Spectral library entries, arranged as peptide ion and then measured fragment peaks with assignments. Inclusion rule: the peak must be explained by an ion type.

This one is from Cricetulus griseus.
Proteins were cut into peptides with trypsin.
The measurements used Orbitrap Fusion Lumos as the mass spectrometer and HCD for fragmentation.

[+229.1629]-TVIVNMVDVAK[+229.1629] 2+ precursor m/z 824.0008
mz=185.165; intensity=27; label=internal-VI-CO
mz=213.160; intensity=42; label=internal-VI
mz=214.119; intensity=53; label=internal-VN
mz=230.170; intensity=999; label=cleaved tag
mz=246.091; intensity=47; label=internal-NM
mz=303.223; intensity=192; label=a1
mz=327.203; intensity=53; label=internal-IVN
mz=331.218; intensity=664; label=b1
mz=345.160; intensity=64; label=internal-VNM
mz=346.144; intensity=30; label=internal-MVD
mz=358.266; intensity=32; label=y1-H2O
mz=376.277; intensity=489; label=y1
mz=402.292; intensity=242; label=a2
mz=412.276; intensity=111; label=b2-H2O
mz=429.303; intensity=52; label=y2-H2O
mz=430.286; intensity=970; label=b2
mz=447.313; intensity=427; label=y2
mz=460.186; intensity=52; label=internal-NMVD
mz=515.377; intensity=176; label=a3
mz=543.371; intensity=862; label=b3
mz=546.382; intensity=534; label=y3
mz=614.445; intensity=60; label=a4
mz=642.440; intensity=462; label=b4
mz=661.409; intensity=336; label=y4
mz=728.488; intensity=53; label=a5
mz=756.483; intensity=517; label=b5
mz=760.478; intensity=203; label=y5
mz=814.995; intensity=37; label=precursor-H2O++
mz=815.488; intensity=46; label=precursor-NH3++
mz=859.529; intensity=68; label=a6
mz=887.524; intensity=292; label=b6
mz=891.518; intensity=161; label=y6
mz=986.592; intensity=132; label=b7
mz=988.537; intensity=53; label=y7-NH3
mz=1005.561; intensity=312; label=y7
mz=1084.592; intensity=47; label=b8-NH3
mz=1101.619; intensity=456; label=b8
mz=1104.630; intensity=272; label=y8
mz=1200.687; intensity=109; label=b9
mz=1217.715; intensity=140; label=y9
mz=1271.725; intensity=52; label=b10
mz=1316.783; intensity=80; label=y10
Estimated probability: 0.99

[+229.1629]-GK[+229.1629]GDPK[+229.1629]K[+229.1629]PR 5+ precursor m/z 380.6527
mz=158.093; intensity=43; label=y1-NH3
mz=175.119; intensity=150; label=y1
mz=230.171; intensity=709; label=cleaved tag
mz=255.146; intensity=111; label=y2-NH3
mz=272.172; intensity=98; label=y2
mz=287.192; intensity=30; label=b1
mz=351.241; intensity=46; label=b3++
mz=361.919; intensity=936; label=y5+++
mz=408.753; intensity=999; label=b4++
mz=533.862; intensity=39; label=y5-NH3++
mz=542.376; intensity=40; label=y5++
mz=612.404; intensity=36; label=y3-NH3
mz=816.500; intensity=41; label=b4
Estimated probability: 0.95